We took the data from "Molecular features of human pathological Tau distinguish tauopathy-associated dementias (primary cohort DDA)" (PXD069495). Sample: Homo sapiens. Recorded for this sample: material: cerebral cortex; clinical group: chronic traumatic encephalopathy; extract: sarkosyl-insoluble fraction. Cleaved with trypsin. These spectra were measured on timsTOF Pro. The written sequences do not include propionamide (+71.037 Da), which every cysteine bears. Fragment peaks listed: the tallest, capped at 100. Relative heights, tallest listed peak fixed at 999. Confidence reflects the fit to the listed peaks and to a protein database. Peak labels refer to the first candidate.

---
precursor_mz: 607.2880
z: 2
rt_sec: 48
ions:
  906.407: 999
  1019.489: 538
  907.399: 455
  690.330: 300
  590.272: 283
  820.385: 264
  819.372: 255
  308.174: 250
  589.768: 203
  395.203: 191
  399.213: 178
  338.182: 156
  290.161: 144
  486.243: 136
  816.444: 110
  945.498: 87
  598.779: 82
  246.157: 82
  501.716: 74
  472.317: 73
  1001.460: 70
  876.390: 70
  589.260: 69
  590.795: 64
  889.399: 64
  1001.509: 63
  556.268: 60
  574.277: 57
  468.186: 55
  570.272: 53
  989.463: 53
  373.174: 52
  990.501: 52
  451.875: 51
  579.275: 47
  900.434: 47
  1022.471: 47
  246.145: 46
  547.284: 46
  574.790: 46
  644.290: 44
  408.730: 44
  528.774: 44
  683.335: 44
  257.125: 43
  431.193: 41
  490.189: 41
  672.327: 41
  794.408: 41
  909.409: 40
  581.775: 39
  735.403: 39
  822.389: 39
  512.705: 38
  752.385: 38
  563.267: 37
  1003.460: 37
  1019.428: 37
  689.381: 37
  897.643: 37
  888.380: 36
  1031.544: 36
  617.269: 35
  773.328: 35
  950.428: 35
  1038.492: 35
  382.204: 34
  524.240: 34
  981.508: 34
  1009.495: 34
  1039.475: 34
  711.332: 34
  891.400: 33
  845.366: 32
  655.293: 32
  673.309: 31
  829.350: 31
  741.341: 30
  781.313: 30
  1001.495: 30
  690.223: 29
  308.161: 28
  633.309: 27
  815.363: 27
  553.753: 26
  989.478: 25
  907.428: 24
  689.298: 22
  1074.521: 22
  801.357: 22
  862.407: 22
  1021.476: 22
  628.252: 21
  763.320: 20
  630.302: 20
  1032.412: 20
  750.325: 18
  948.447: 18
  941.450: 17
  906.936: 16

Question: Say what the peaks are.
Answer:
m/z 399.21: y3+
m/z 486.24: y4+
m/z 633.31: y5+
m/z 690.33: y6+
m/z 819.37: y7+
m/z 906.41: y8+
m/z 1019.49: y9+
m/z 308.17: b3+
m/z 395.20: b4+
m/z 524.24: b5+
m/z 815.36: b8+
m/z 1039.48: b10+
m/z 672.33: y6-H2O+
m/z 673.31: y6-NH3+
m/z 801.36: y7-H2O+
m/z 888.38: y8-H2O+
m/z 1001.50: y9-H2O+
m/z 570.27: y10-NH3++
m/z 290.16: b3-H2O+
m/z 563.27: b6-H2O+
m/z 598.78: p-NH3++
m/z 338.18: int(HLS)

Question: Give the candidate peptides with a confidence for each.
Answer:
1) GHLSEGFSHSR (confidence 99%)

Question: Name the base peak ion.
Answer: The signal at m/z 906.407 corresponds to y8+, namely the last 8 residues (SEGFSHSR), charge 1+.

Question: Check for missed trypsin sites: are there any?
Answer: No missed cleavages.

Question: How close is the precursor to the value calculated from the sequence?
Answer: Calc. m/z 607.2891, error -1.8 ppm.

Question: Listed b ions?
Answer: b3, b4, b5, b8 and b10.